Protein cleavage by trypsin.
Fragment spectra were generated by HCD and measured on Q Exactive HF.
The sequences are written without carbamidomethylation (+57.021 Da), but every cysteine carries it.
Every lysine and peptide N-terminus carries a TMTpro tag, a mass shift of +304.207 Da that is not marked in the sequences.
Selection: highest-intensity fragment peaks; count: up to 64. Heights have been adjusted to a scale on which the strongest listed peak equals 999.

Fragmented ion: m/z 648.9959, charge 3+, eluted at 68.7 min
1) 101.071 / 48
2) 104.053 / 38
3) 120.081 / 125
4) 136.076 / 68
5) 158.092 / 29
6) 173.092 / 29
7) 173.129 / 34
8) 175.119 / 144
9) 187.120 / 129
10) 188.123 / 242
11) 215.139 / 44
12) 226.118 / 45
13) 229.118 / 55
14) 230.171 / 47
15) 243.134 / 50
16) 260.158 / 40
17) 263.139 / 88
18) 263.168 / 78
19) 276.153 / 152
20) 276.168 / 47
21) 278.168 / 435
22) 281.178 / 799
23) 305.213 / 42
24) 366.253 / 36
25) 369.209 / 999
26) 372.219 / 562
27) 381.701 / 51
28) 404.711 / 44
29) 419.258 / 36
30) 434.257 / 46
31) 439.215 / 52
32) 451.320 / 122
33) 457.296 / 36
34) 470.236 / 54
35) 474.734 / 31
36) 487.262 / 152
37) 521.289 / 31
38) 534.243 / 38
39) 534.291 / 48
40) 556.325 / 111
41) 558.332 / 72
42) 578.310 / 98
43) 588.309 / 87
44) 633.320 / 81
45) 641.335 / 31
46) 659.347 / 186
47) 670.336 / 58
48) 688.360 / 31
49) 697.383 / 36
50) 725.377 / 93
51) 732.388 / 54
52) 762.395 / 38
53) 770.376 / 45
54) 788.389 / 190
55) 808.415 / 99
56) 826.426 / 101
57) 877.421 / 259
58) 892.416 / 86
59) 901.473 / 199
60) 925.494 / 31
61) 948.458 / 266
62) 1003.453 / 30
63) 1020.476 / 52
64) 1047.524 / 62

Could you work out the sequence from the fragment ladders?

For precursor m/z 648.9959 and charge 3+: neutral mass 1943.966 Da.

The y series is read from the C-terminus and starts from water plus a proton (19.018):
y1 175.119: +156.101 = R
y2 276.168: +101.049 = T
y ion 633.320: +357.152 = unidentified residues
y ion 732.388: +99.068 = V
y ion 892.416: +160.028 = C(+57.02)
y ion 1020.476: +128.060 = Q
MH+ minus the last y ion: 924.50 = unidentified residues

From the N-terminus, the b series, with one proton (1.007) as its origin:
b1 434.257: +433.250 = E with the terminal +304.21
b2 521.289: +87.032 = S
b3 578.310: +57.021 = G
b4 725.377: +147.067 = F
b5 826.426: +101.049 = T
b6 925.494: +99.068 = V

So far the sequence reads ESGFTVQCV{357.152}TR, with masses in place of the unread parts.

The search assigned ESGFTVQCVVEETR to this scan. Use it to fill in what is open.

357.152 = VEE (calculated 357.154)
The whole peptide comes to 1943.958 Da, against 1943.966 measured.

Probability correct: 0.99
Assignments: 101.07 -> Imm-Q; 120.08 -> Imm-F; 158.09 -> y1-NH3; 175.12 -> y1; 276.17 -> y2; 305.21 -> cleaved tag; 434.26 -> b1; 521.29 -> b2; 578.31 -> b3; 633.32 -> y5; 697.38 -> a4; 725.38 -> b4; 732.39 -> y6; 808.42 -> b5-H2O; 826.43 -> b5; 892.42 -> y7; 925.49 -> b6; 1003.45 -> y8-NH3; 1020.48 -> y8